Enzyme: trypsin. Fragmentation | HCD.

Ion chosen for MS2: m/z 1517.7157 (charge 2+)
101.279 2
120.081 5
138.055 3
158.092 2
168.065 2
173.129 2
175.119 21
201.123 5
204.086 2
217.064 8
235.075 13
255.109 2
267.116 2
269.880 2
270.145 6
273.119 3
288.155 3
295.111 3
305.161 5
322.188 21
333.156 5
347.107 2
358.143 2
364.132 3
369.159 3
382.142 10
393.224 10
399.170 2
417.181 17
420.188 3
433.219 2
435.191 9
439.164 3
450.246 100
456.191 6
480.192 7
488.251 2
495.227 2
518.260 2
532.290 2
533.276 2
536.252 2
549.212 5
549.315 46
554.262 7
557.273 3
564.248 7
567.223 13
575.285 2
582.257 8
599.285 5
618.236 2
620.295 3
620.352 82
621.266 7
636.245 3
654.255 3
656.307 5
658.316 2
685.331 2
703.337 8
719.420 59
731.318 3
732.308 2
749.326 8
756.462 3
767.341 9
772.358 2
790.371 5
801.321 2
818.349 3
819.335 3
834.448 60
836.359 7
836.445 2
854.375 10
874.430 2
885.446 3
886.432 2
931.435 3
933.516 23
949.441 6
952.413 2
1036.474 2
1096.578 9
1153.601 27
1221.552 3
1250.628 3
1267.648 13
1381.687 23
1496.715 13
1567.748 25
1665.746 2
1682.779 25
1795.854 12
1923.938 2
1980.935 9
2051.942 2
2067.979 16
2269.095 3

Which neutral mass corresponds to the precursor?
3033.417 Da. Working: subtract the proton mass 1.00728 from the m/z, then multiply by 2.

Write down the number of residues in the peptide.
It contains 29 residues.

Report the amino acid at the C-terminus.
Arginine, written R.

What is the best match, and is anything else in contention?
SLSM[+15.9949]FGQSISGQIDADNNGYVDVAVGAFR
Probability correct: 0.99

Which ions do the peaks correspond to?
| m/z | ion |
|---|---|
| 175.119 | y1 |
| 322.188 | y2 |
| 393.224 | y3 |
| 450.246 | y4 |
| 549.315 | y5 |
| 620.352 | y6 |
| 719.420 | y7 |
| 834.448 | y8 |
| 933.516 | y9 |
| 1096.578 | y10 |
| 1153.601 | y11 |
| 1267.648 | y12 |
| 1381.687 | y13 |
| 1496.715 | y14 |
| 1567.748 | y15 |
| 1682.779 | y16 |
| 1795.854 | y17 |
| 1980.935 | y19 |
| 2067.979 | y20 |
| 201.123 | b2 |
| 288.155 | b3 |
| 435.191 | b4 |
| 582.257 | b5 |
| 767.341 | b7 |
| 854.375 | b8 |
| 158.092 | y1-NH3 |
| 305.161 | y2-NH3 |
| 433.219 | y4-NH3 |
| 532.290 | y5-NH3 |
| 1250.628 | y12-NH3 |
| 1665.746 | y16-NH3 |
| 270.145 | b3-H2O |
| 417.181 | b4-H2O |
| 518.260 | b5-CH4SO |
| 564.248 | b5-H2O |
| 575.285 | b6-CH4SO |
| 621.266 | b6-H2O |
| 703.337 | b7-CH4SO |
| 749.326 | b7-H2O |
| 790.371 | b8-CH4SO |
| 836.359 | b8-H2O |
| 949.441 | b9-H2O |
| 1036.474 | b10-H2O |
| 1221.552 | b12-H2O |
| 173.129 | a2 |
| 554.262 | a5 |
| 217.064 | SM[+15.9949]-H2O internal |
| 235.075 | SM[+15.9949] internal |
| 255.109 | GQS-H2O internal |
| 267.116 | M[+15.9949]F-CO internal |
| 273.119 | GQS internal |
| 295.111 | M[+15.9949]F internal |
| 333.156 | FGQ internal |
| 364.132 | SM[+15.9949]F-H2O internal |
| 382.142 | SM[+15.9949]F internal |
| 420.188 | FGQS internal |
| 439.164 | SM[+15.9949]FG internal |
| 480.192 | M[+15.9949]FGQ internal |
| 495.227 | LSM[+15.9949]F internal |
| 120.081 | immonium F |

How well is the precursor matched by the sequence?
Calculated m/z 1517.7142 implies an error of +1.0 ppm.

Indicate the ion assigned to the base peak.
At m/z 450.246 the ion is y4, which denotes the last 4 residues (GAFR), charge 1+.

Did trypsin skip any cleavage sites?
Zero.

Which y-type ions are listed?
y1, y2, y3, y4, y5, y6, y7, y8, y9, y10, y11, y12, y13, y14, y15, y16, y17, y19 and y20.